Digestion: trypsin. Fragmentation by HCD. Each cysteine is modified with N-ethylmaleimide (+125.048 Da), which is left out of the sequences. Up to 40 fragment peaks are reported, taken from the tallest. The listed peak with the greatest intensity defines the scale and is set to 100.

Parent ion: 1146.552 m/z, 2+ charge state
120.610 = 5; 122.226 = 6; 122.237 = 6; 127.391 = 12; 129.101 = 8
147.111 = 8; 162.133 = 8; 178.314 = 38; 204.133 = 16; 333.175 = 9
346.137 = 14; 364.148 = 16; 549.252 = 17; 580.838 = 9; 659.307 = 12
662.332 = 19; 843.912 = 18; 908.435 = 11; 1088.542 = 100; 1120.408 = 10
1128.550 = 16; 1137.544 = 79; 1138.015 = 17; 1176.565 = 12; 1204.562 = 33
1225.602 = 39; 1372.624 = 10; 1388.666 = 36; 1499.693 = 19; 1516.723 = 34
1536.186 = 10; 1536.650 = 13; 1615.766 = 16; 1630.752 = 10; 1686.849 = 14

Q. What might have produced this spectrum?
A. EFSIEAVQYHPESILSEEGK
Assignment confidence: 99%

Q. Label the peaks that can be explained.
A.
129.101  y1-18
147.111  y1
204.133  y2
333.175  y3
346.137  b3-18
364.148  b3
549.252  y5
659.307  b6-18
662.332  y6
843.912  y15^2
908.435  y16^2
1088.542  y10
1137.544  precursor-18^2
1176.565  a10
1204.562  b10
1225.602  y11
1388.666  y12
1499.693  b13-18
1516.723  y13
1615.766  y14
1630.752  b14
1686.849  y15